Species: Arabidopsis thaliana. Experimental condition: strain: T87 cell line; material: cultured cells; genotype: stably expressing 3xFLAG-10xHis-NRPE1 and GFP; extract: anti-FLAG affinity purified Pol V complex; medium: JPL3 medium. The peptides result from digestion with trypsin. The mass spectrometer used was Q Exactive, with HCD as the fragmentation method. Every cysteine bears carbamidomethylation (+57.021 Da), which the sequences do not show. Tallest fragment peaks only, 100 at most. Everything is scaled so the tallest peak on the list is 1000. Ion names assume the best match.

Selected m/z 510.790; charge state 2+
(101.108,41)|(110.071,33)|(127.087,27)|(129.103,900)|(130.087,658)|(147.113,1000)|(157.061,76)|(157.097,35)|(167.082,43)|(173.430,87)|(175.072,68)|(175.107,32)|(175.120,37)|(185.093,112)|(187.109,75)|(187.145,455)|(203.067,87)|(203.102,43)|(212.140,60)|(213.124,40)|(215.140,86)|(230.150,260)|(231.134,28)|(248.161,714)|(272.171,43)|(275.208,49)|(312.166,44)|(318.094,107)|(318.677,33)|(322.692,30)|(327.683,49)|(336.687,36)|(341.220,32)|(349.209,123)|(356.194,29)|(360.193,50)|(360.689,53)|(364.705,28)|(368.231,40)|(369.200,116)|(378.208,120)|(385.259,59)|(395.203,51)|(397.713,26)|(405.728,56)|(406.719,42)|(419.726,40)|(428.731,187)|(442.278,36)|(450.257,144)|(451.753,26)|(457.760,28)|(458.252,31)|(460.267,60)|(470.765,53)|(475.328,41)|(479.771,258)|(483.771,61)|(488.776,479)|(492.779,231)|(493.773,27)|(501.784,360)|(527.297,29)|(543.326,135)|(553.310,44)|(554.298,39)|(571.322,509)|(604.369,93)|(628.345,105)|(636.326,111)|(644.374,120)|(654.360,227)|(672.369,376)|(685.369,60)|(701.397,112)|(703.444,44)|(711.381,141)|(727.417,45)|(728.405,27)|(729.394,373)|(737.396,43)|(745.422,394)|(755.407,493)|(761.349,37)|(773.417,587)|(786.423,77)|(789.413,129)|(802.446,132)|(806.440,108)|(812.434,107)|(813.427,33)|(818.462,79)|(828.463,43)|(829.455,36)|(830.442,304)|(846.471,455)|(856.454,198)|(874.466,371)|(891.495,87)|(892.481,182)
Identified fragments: 101.108 = a1, 129.103 = y1-H2O, 130.087 = y1-NH3, 147.113 = y1, 175.107 = internal TT-CO, 185.093 = internal TT-H2O, 203.102 = internal TT, 230.150 = y2-H2O, 231.134 = y2-NH3, 248.161 = y2, 327.683 = b7-H2O++, 336.687 = b7++, 349.209 = y3, 356.194 = internal ANGL, 378.208 = b8-H2O++, 428.731 = b9-H2O++, 450.257 = y4, 501.784 = precursor-H2O++, 543.326 = a6, 553.310 = b6-H2O, 554.298 = b6-NH3, 571.322 = b6, 644.374 = a7, 654.360 = b7-H2O, 672.369 = b7, 745.422 = a8, 755.407 = b8-H2O, 773.417 = b8, 846.471 = a9, 856.454 = b9-H2O, 874.466 = b9, 892.481 = y9
Sequence: KANGLSTTTK (0.98)
Modified residues: none; Chemical formula: C42H77N13O16; Calculated monoisotopic mass: 1019.5611 Da; Termini: one end was not made by the enzyme; Residues whose order the peaks leave open: A2-S6